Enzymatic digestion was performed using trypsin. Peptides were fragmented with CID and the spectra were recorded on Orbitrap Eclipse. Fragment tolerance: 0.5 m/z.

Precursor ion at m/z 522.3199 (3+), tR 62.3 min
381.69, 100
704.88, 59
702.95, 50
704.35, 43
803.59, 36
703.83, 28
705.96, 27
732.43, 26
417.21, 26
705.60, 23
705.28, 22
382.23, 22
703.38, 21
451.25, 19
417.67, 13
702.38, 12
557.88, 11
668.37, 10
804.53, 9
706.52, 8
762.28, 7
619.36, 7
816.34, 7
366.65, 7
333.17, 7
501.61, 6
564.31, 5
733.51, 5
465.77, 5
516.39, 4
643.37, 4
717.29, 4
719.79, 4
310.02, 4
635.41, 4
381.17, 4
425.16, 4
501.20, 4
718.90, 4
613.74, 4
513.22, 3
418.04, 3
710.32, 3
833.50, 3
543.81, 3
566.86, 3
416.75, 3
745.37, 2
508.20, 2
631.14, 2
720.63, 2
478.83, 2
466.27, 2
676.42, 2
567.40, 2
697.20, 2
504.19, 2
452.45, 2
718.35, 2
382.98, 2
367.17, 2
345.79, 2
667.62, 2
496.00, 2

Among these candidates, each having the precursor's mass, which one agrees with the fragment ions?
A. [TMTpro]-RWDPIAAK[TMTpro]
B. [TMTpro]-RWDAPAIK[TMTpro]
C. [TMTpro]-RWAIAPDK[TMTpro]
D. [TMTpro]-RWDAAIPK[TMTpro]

The peptide is [TMTpro]-RWDAPAIK[TMTpro] (B). b and y ions with a match: 6 for A, 13 for B, 4 for C and 10 for D.

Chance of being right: 0.98
Assigned peaks: b3^2 (381.69); y5 (803.59); y4 (732.43); b4^2 (417.21); y1 (451.25); b7^2 (557.88); y5 13C (804.53); b3 (762.28); a2 (619.36); y2 (564.31); y4 13C (733.51); y3 (635.41); b4 (833.50); y1 13C (452.45)